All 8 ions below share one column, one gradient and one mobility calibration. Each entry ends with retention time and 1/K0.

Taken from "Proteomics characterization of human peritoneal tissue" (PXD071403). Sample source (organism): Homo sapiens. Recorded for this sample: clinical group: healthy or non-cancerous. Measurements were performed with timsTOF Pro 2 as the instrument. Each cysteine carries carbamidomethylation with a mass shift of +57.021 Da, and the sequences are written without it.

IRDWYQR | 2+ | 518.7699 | 10.7 min | 0.809
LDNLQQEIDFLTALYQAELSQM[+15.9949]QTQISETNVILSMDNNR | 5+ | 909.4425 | 41.9 min | 1.050
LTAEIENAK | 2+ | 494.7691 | 9.3 min | 0.783
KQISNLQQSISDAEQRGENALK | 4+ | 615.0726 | 25.8 min | 0.868
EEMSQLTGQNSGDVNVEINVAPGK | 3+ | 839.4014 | 24.6 min | 0.980
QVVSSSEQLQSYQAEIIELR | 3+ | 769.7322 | 31.0 min | 0.961
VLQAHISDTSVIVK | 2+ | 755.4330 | 16.8 min | 1.007
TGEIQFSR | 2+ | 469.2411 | 11.9 min | 0.763